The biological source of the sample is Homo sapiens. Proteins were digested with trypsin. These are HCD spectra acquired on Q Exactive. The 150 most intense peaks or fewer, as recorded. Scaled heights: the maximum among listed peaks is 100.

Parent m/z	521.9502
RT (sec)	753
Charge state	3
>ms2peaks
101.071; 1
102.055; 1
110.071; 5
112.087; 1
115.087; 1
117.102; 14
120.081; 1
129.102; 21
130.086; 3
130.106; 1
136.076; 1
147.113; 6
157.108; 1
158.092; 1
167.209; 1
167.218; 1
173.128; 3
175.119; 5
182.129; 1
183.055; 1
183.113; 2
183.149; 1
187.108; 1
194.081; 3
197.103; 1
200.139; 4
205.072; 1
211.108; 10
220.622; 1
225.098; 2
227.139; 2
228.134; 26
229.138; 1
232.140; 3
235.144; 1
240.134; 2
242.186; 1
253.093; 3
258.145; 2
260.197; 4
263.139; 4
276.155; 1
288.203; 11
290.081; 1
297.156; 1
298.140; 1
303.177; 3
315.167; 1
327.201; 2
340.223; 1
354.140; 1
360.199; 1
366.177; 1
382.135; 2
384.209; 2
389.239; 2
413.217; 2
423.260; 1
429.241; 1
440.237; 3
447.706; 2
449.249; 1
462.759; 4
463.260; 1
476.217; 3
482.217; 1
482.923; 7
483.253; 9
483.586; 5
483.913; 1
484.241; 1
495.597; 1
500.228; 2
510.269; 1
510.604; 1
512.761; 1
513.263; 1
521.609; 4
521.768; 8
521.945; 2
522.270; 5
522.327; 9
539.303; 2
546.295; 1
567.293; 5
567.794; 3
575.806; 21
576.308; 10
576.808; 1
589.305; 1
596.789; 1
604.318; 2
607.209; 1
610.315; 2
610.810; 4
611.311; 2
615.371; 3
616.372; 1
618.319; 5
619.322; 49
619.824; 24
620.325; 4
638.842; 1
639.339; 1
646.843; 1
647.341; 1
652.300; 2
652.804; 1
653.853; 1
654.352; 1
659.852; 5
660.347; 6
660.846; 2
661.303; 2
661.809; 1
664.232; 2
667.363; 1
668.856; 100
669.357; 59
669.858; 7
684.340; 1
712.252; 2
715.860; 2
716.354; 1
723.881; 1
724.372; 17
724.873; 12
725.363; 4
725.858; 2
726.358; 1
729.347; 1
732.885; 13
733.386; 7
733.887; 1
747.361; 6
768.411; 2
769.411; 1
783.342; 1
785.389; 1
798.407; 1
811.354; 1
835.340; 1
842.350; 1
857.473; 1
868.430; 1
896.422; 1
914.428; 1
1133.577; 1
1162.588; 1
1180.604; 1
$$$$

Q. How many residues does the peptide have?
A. Residues: 14.

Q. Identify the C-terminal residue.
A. The residue is arginine (R).

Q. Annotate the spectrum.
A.
ion	m/z
imm(Q)	101.071
imm(E)	102.055
imm(H)	110.071
imm(R-NH3)	112.087
y1-H2O	157.108
y1-NH3	158.092
y1	175.119
int VS	187.108
a2	200.139
b2-NH3	211.108
y4++	220.622
b2	228.134
b2 M+1	229.138
y2	232.140
int QVS-H2O	297.156
y3	303.177
int QVS	315.167
b3	327.201
y11+++	413.217
y4	440.237
y8++	462.759
y8++ M+1	463.260
precursor+++	521.945
y5	539.303
y10-NH3++	567.293
y10-NH3++ M+1	567.794
y10++	575.806
y10++ M+1	576.308
y10++ M+2	576.808
y11-H2O++	610.315
y11-NH3++	610.810
y11-NH3++ M+1	611.311
y11++	619.322
y11++ M+1	619.824
y11++ M+2	620.325
y12-H2O++	659.852
y12-NH3++	660.347
y12-NH3++ M+1	660.846
y6	667.363
y12++	668.856
y12++ M+1	669.357
y12++ M+2	669.858
y13-H2O++	723.881
y13-NH3++	724.372
y13-NH3++ M+1	724.873
y13++	732.885
y13++ M+1	733.386
y13++ M+2	733.887
y7	768.411
y7 M+1	769.411
y10-NH3	1133.577

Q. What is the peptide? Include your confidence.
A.
#1 VQVSPERTQVHAGR (99%)